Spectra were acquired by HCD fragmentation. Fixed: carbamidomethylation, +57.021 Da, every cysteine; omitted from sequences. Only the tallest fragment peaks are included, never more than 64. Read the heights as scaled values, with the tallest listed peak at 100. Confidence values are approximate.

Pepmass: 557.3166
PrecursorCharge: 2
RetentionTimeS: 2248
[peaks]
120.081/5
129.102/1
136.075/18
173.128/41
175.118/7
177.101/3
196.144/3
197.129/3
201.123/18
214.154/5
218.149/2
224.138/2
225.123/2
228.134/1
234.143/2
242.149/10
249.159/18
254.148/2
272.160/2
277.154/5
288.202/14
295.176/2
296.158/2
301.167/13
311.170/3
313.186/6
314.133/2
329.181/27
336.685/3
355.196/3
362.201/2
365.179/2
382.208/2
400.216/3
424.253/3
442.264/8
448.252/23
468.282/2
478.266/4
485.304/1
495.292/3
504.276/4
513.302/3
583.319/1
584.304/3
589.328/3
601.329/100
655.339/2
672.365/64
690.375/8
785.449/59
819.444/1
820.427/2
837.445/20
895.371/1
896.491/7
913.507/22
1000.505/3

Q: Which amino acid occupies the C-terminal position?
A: R, that is, arginine.

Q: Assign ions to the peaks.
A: a2 173.13, y1 175.12, b2 201.12, internal-LQ-28 214.15, internal-LQ 242.15, y2 288.20, y5^2 301.17, b3-18 311.17, internal-QLA 313.19, internal-PSE 314.13, b3 329.18, y6^2 336.69, y3-17 400.22, b4-18 424.25, b4 442.26, y8-18^2 448.25, a5 485.30, b5-18 495.29, y4 504.28, b5 513.30, y5-18 583.32, y5-17 584.30, y5 601.33, y6-17 655.34, y6 672.37, y7 785.45, y8 913.51

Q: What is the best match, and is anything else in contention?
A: SLQLAPSELR (99%)

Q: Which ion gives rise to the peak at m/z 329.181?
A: What appears at m/z 329.181 is b3, namely the first 3 residues (SLQ), charge 1+.

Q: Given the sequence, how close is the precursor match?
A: The theoretical m/z is 557.3168, which gives an error of -0.3 ppm.

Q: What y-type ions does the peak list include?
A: y1, y2, y4, y5, y6, y7 and y8.

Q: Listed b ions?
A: b2, b3, b4 and b5.